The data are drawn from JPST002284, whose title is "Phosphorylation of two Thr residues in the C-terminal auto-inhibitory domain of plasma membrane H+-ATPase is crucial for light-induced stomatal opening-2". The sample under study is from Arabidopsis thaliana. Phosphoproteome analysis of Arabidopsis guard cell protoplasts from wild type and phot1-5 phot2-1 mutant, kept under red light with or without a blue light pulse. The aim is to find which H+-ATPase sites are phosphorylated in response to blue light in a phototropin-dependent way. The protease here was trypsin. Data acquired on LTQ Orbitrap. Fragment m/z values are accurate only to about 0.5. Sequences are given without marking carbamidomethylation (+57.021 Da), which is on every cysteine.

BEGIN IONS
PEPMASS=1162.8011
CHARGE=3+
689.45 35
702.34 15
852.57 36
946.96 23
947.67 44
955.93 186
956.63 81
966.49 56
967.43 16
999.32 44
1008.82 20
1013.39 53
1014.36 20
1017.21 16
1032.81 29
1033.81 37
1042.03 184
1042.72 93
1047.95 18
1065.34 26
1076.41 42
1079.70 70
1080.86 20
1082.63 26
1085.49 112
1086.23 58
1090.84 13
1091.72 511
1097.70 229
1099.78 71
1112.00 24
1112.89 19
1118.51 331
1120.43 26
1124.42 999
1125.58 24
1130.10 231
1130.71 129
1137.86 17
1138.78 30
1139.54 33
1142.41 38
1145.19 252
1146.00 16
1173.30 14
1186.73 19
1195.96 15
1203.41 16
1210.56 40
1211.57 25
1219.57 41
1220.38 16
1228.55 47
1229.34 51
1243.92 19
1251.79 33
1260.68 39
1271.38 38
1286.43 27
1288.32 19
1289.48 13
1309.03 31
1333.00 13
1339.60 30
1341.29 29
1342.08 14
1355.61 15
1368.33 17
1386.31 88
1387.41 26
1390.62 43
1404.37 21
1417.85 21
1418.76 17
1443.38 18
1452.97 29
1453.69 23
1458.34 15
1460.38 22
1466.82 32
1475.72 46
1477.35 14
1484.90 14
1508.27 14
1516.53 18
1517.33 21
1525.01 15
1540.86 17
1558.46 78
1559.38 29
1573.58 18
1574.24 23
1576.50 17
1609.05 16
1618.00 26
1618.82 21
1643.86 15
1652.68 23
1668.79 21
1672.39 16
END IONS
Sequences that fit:
1) EIS(ph)HDS(ph)SDEEDGDGGKNTNEMLNYGLTIASK 40%
2) EIS(ph)HDSS(ph)DEEDGDGGKNTNEMLNYGLTIASK 30%
3) EISHDS(ph)S(ph)DEEDGDGGKNTNEMLNYGLTIASK 30%
Ion assignments under the best match:
m/z 955.93: y18^2+
m/z 1042.03: y20^2+
m/z 1085.49: b29^3+
m/z 1386.31: b11-H2O
m/z 1558.46: b13-H2O
m/z 1079.70: y10
m/z 966.49: y9
m/z 1228.55: y23^2+
m/z 1210.56: y11
m/z 1271.38: b10-H2O
m/z 852.57: y8
m/z 689.45: y7
m/z 1339.60: y12
m/z 1559.38: b13-H2O iso1
m/z 1387.41: b11-H2O iso1
m/z 1211.57: y11 iso1
m/z 1453.69: y13
m/z 1404.37: b11
m/z 1668.79: y15
m/z 1080.86: y10 iso1
m/z 967.43: y9 iso1